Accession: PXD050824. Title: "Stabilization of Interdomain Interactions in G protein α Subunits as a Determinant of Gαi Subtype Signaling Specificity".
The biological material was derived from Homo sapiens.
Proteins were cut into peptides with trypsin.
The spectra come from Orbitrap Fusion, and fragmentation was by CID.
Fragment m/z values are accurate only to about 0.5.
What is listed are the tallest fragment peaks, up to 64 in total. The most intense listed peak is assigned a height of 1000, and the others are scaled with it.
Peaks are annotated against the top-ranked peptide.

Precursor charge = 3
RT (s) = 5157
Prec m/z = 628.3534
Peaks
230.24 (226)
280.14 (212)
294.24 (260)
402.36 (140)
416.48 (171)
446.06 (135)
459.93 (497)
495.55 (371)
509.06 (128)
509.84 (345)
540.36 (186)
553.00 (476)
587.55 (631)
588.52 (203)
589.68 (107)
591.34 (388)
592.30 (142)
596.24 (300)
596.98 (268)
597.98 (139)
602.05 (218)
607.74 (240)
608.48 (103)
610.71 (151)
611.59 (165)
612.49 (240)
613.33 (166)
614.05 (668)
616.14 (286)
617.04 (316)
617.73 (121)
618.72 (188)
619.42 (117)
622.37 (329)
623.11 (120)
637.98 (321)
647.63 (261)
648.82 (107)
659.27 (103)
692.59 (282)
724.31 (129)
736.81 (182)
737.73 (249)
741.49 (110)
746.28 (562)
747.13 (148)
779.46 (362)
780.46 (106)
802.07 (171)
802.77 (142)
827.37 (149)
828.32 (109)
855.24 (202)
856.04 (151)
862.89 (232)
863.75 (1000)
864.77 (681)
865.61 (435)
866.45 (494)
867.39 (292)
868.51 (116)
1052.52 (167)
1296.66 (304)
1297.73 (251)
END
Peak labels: y5 at 591.34 | y7 +ST at 779.46 | y8 +S at 866.45 | y10 +SV at 1052.52 | y12 +PF at 1296.66 | b1 +[TMT6plex]-K[TMT6plex] at 587.55 | b1(2+) at 294.24 | b3(2+) +PF at 416.48 | b4(2+) +S at 459.93 | b6(2+) +VS at 553.00 | b7(2+) +S at 596.24 | b10(2+) +TPT at 746.28 | b12(2+) +MS at 855.24 | b8-H2O(2+) at 637.98 | precursor-H2O(3+) at 622.37 | b1+i at 588.52 | y5+i at 592.30 | y7+i at 780.46 | y8+i at 867.39 | y12+i at 1297.73
Suggested sequence: [TMT6plex]-K[TMT6plex]PFSVSSTPTMSR
Conf.: confident, 99%
Next best: n/a
Mods: a TMT 6/10/11-plex tag on the N-terminus and a TMT 6/10/11-plex tag on K1; Explained intensity: 39%; Bond coverage: 9 of 12; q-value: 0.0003; Species: Homo sapiens; Neutral mass: 1882.038 Da; Residues whose order the peaks leave open: P2-F3, P9-T10, M11-S12